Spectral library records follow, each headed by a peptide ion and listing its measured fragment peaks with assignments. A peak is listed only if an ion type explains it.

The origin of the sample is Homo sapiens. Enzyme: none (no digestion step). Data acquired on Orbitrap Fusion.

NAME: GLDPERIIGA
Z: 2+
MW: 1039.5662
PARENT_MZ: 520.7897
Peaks
755.440 100.0 (y7)
143.117 26.3 (a2)
870.467 19.7 (y8)
171.112 10.9 (b2)
781.418 10.0 (b7)
668.336 7.6 (b6)
658.388 7.6 (y6)
753.424 6.8 (a7)
609.370 6.7 (int PERII)
147.076 6.6 (y2)
529.345 6.0 (y5)
383.203 4.7 (int PER)
866.507 4.5 (a8)
894.502 4.5 (b8)
496.287 4.4 (int PERI)
666.392 3.2 (int PERIIG)
286.139 3.0 (b3)
498.230 2.8 (int DPER)
229.118 1.5 (int LD)
852.458 1.4 (y8-18)
$$$$
Confidence in the match: 99%